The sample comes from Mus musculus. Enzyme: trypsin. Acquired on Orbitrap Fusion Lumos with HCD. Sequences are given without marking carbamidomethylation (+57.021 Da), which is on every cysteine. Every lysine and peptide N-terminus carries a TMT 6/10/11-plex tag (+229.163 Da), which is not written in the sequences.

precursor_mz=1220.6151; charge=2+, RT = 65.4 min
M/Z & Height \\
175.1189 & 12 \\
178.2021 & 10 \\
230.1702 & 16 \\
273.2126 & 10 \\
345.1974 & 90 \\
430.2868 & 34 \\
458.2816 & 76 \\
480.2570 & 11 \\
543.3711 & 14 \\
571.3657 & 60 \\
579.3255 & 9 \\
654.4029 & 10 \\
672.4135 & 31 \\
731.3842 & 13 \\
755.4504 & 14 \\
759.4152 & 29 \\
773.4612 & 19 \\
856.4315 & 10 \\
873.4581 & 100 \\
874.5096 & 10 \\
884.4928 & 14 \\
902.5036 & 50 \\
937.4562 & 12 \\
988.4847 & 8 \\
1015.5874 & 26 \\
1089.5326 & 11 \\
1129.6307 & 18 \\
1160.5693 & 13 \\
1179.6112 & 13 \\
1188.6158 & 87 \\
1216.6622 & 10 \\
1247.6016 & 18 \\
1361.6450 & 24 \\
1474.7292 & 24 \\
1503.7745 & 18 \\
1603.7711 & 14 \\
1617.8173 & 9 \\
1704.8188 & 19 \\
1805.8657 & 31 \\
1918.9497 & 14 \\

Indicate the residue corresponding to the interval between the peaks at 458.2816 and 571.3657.
The separation is 113.0841, consistent with leucine or isoleucine (L/I) at residue mass 113.0841.

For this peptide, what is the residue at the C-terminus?
Arginine, i.e. R.

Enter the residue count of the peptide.
It has 20 residues.

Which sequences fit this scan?
1. DIITTELNSATDNPM(ox)VFASR [almost certain]

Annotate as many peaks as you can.
175.1189 [y1]; 480.2570 [y4]; 579.3255 [y5]; 937.4562 [y8]; 345.1974 [b1]; 458.2816 [b2]; 571.3657 [b3]; 672.4135 [b4]; 773.4612 [b5]; 902.5036 [b6]; 1015.5874 [b7]; 1129.6307 [b8]; 1216.6622 [b9]; 1503.7745 [b12]; 1617.8173 [b13]; 759.4152 [y7-CH4SO]; 873.4581 [y8-CH4SO]; 988.4847 [y9-CH4SO]; 1089.5326 [y10-CH4SO]; 1160.5693 [y11-CH4SO]; 1247.6016 [y12-CH4SO]; 1361.6450 [y13-CH4SO]; 1474.7292 [y14-CH4SO]; 1603.7711 [y15-CH4SO]; 1704.8188 [y16-CH4SO]; 1805.8657 [y17-CH4SO]; 1918.9497 [y18-CH4SO]; 654.4029 [b4-H2O]; 755.4504 [b5-H2O]; 884.4928 [b6-H2O]; 430.2868 [a2]; 543.3711 [a3]; 874.5096 [a6]; 1188.6158 [prec-CH4SO++]; 230.1702 [whole tag]